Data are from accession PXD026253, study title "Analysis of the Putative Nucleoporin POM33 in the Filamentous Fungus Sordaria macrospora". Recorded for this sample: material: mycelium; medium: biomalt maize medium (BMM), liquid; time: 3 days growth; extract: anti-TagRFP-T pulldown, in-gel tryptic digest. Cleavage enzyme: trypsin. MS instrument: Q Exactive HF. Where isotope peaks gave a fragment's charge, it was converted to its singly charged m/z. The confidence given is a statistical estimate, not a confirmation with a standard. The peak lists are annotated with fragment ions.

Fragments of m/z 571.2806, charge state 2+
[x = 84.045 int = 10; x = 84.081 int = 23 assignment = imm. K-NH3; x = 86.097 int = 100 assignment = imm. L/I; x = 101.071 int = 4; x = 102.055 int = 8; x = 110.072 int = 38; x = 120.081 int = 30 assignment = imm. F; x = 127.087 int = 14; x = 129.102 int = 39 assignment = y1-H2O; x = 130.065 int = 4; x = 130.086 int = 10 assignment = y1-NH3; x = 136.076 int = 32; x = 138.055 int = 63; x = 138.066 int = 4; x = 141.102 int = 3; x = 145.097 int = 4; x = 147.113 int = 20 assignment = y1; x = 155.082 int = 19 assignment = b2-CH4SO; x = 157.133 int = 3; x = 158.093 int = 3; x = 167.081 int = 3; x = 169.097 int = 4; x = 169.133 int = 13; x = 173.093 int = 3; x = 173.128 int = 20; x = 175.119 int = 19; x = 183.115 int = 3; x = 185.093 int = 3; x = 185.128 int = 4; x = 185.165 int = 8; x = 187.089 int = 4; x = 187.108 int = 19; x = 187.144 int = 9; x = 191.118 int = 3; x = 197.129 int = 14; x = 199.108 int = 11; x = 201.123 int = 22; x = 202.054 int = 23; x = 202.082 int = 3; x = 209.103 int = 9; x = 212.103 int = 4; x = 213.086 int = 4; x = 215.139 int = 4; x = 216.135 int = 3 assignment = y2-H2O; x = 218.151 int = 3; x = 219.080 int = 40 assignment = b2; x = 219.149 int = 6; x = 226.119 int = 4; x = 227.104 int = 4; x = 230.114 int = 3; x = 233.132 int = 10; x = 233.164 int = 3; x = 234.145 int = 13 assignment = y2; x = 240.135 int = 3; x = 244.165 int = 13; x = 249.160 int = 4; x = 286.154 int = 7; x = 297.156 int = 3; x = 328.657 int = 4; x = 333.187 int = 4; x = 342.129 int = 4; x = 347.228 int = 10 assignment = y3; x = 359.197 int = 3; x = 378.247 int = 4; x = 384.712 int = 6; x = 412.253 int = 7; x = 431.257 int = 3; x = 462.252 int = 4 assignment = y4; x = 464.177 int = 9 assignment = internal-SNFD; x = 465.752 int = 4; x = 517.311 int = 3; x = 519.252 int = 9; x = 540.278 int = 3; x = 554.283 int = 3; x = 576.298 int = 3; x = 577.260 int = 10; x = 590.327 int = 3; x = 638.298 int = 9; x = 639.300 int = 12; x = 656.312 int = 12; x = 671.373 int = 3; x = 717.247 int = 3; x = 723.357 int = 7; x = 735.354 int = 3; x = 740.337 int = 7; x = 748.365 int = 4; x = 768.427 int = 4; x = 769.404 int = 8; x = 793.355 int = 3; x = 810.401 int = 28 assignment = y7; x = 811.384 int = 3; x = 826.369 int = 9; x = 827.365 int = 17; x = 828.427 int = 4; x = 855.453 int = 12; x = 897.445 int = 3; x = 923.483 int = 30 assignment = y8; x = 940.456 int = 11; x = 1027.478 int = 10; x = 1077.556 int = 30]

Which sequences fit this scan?
1) AM[Oxidation]ISNFDISK (very high)

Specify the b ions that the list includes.
b2.

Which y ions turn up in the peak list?
y1, y2, y3, y4, y7 and y8.

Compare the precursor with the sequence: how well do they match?
That is an error of -1.6 ppm, since the calculated m/z is 571.2815.

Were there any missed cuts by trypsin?
No missed cleavages.